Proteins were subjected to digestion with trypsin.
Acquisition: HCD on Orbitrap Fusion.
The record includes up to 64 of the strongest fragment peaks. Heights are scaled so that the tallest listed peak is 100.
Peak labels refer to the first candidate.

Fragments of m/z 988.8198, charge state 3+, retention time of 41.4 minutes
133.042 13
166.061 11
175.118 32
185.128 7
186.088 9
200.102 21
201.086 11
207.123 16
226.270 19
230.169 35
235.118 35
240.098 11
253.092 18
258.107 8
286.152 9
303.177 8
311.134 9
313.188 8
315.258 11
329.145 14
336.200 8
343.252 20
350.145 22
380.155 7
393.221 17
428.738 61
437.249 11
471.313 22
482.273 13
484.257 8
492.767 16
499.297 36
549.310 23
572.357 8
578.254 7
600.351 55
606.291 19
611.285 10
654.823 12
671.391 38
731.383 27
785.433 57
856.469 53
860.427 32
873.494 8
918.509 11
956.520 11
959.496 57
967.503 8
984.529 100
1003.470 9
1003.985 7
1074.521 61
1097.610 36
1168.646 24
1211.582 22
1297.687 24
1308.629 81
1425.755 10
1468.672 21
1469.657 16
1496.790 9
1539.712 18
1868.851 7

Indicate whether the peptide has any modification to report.
Yes, this peptide has a TMT 6/10/11-plex tag on the N-terminus and carbamidomethylation on C13.

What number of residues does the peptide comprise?
Residues: 24.

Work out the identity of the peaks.
175.12 [y1], 303.18 [y2], 499.30 [y4], 731.38 [y6], 860.43 [y7], 959.50 [y8], 1074.52 [y9], 1211.58 [y10], 606.29 [y10^2+], 1308.63 [y11], 654.82 [y11^2+], 1468.67 [y12], 1539.71 [y13], 343.25 [b1], 471.31 [b2], 600.35 [b3], 671.39 [b4], 785.43 [b5], 856.47 [b6], 984.53 [b7], 1097.61 [b8], 1168.65 [b9], 1297.69 [b10], 1425.76 [b11], 1496.79 [b12], 1003.47 [b16^2+], 286.15 [y2-NH3], 482.27 [y4-NH3], 967.50 [b7-NH3], 315.26 [a1], 572.36 [a3], 185.13 [LA internal], 186.09 [AN internal], 200.10 [AQ internal], 201.09 [EA internal], 207.12 [PH-CO internal], 235.12 [PH internal], 240.10 [QE-H2O internal], 253.09 [HD internal], 258.11 [QE internal], 311.13 [QEA-H2O internal], 313.19 [AQL internal], 329.15 [QEA internal], 350.15 [PHD internal], 578.25 [PHDVE internal], 133.04 [immonium C(cam)], 230.17 [intact tag]

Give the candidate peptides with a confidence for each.
[TMT6plex]-LQEANAQLAEQAC[Carbamidomethyl]PHDVEMTPVQR
Chance of being right: 98%

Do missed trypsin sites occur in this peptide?
No missed sites.

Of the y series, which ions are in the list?
y1, y2, y4, y6, y7, y8, y9, y10, y11, y12 and y13.

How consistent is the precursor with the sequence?
Computed m/z 988.8217, giving -1.9 ppm error.